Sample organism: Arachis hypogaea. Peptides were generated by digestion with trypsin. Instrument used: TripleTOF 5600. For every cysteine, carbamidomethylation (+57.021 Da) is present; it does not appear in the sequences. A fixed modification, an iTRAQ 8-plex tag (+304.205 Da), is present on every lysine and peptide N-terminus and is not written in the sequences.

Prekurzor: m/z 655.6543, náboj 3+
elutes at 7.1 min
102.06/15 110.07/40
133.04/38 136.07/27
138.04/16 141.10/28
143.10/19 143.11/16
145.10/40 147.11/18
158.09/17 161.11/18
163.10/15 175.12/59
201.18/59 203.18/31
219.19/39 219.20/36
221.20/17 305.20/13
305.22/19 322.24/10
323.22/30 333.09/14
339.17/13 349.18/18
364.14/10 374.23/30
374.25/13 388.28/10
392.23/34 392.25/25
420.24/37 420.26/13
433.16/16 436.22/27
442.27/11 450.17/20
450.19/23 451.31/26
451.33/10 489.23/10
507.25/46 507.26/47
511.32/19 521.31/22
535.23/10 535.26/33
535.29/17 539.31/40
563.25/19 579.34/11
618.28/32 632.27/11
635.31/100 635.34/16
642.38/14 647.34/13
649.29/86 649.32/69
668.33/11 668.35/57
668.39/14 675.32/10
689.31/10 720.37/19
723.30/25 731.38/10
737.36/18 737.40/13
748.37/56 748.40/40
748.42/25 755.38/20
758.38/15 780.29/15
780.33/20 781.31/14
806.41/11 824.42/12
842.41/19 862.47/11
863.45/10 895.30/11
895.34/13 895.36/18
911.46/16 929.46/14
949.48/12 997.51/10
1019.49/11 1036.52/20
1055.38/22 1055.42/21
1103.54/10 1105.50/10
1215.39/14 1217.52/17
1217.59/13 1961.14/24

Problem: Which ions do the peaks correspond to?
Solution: y_1 +R (175.12), y_3 +SS (349.18), y_4 +S (436.22), y_5 +A (507.25), y_6 +Q (635.31), y_7 +I (748.40), y_9 +SN (949.48), y_10 +S (1036.52), y_13^2 +SSS (649.29), b_2 +SF (539.31), b_3 +E (668.35), b_4 +S (755.38), b_5 +S (842.41), b_6 +S (929.46), y_1-NH3 (158.09), y_6-NH3 (618.28), y_10-NH3 (1019.49), y_11-H2O (1105.50), b_2-H2O (521.31), b_5-H2O (824.42), b_6-H2O (911.46), a_2 (511.32), imm. E (102.06)

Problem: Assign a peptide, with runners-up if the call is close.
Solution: SFESSSSSNIQASSSR (very high)

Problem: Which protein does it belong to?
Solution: Transcription factor 25 (Ahy_B02g057746, A0A445ACU7), residues 244 to 259; the same sequence is also encoded elsewhere (other genes: 1).

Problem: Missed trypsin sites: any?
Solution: No missed cleavages.

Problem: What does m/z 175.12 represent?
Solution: The signal at m/z 175.12 corresponds to y_1, namely the last residue (R), charge 1+.

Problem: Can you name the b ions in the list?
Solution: b2, b3, b4, b5 and b6.